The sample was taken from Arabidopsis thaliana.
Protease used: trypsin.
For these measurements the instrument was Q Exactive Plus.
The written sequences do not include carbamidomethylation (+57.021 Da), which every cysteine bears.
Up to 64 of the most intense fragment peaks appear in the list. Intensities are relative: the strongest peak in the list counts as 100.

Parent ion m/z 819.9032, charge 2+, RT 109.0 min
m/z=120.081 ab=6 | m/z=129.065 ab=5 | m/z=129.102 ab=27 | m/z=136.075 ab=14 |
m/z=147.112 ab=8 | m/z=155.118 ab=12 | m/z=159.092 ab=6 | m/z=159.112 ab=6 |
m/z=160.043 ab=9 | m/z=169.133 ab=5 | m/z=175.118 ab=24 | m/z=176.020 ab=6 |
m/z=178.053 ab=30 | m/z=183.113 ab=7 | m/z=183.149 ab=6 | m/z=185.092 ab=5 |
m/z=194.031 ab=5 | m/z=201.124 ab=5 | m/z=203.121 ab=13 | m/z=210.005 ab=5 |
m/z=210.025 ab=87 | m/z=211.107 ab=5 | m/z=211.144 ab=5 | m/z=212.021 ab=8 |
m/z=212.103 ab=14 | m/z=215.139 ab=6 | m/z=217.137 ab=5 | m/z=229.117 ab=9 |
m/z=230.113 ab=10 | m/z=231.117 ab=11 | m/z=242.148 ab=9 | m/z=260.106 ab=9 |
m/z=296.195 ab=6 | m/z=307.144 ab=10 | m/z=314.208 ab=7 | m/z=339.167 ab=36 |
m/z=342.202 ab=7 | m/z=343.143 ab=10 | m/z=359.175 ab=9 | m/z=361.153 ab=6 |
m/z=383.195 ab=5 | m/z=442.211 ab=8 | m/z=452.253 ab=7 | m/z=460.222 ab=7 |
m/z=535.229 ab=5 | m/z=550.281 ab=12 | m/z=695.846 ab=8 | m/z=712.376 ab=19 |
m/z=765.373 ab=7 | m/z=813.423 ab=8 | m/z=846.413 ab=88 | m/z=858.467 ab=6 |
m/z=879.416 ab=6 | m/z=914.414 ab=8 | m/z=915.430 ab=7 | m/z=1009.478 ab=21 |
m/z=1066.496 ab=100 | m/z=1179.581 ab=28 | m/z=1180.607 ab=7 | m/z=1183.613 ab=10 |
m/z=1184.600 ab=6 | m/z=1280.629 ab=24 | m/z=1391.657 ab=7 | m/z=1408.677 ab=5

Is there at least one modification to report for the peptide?
No modification to report.

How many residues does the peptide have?
Residue count: 14.

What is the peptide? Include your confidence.
VMQTLGYPLTMNDR, probability 99%

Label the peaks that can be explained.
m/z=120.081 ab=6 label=? | m/z=129.065 ab=5 label=? | m/z=129.102 ab=27 label=? | m/z=136.075 ab=14 label=imm(Y) |
m/z=147.112 ab=8 label=? | m/z=155.118 ab=12 label=? | m/z=159.092 ab=6 label=? | m/z=159.112 ab=6 label=? |
m/z=160.043 ab=9 label=? | m/z=169.133 ab=5 label=? | m/z=175.118 ab=24 label=y1 | m/z=176.020 ab=6 label=? |
m/z=178.053 ab=30 label=? | m/z=183.113 ab=7 label=? | m/z=183.149 ab=6 label=PL-28 internal | m/z=185.092 ab=5 label=? |
m/z=194.031 ab=5 label=? | m/z=201.124 ab=5 label=? | m/z=203.121 ab=13 label=a2 | m/z=210.005 ab=5 label=? |
m/z=210.025 ab=87 label=? | m/z=211.107 ab=5 label=? | m/z=211.144 ab=5 label=PL internal | m/z=212.021 ab=8 label=? |
m/z=212.103 ab=14 label=QT-18 internal | m/z=215.139 ab=6 label=TL internal | m/z=217.137 ab=5 label=? | m/z=229.117 ab=9 label=? |
m/z=230.113 ab=10 label=QT internal | m/z=231.117 ab=11 label=b2 | m/z=242.148 ab=9 label=? | m/z=260.106 ab=9 label=MQ internal |
m/z=296.195 ab=6 label=? | m/z=307.144 ab=10 label=? | m/z=314.208 ab=7 label=? | m/z=339.167 ab=36 label=? |
m/z=342.202 ab=7 label=? | m/z=343.143 ab=10 label=MQT-18 internal | m/z=359.175 ab=9 label=b3 | m/z=361.153 ab=6 label=MQT internal |
m/z=383.195 ab=5 label=? | m/z=442.211 ab=8 label=b4-18 | m/z=452.253 ab=7 label=? | m/z=460.222 ab=7 label=b4 |
m/z=535.229 ab=5 label=y4 | m/z=550.281 ab=12 label=? | m/z=695.846 ab=8 label=y12-18^2 | m/z=712.376 ab=19 label=? |
m/z=765.373 ab=7 label=? | m/z=813.423 ab=8 label=? | m/z=846.413 ab=88 label=y7 | m/z=858.467 ab=6 label=? |
m/z=879.416 ab=6 label=? | m/z=914.414 ab=8 label=? | m/z=915.430 ab=7 label=? | m/z=1009.478 ab=21 label=y8 |
m/z=1066.496 ab=100 label=y9 | m/z=1179.581 ab=28 label=y10 | m/z=1180.607 ab=7 label=? | m/z=1183.613 ab=10 label=? |
m/z=1184.600 ab=6 label=? | m/z=1280.629 ab=24 label=y11 | m/z=1391.657 ab=7 label=y12-17 | m/z=1408.677 ab=5 label=y12

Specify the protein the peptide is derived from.
Ribonuclease III domain-containing protein RNC1, chloroplastic (RNC1, Q9SZV0), residues 373 to 386 (not unique: other genes encoding it, 1).

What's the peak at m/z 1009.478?
Assignment for m/z 1009.478: y8, i.e. the last 8 residues (YPLTMNDR), charge 1+.

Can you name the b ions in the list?
b2, b3 and b4.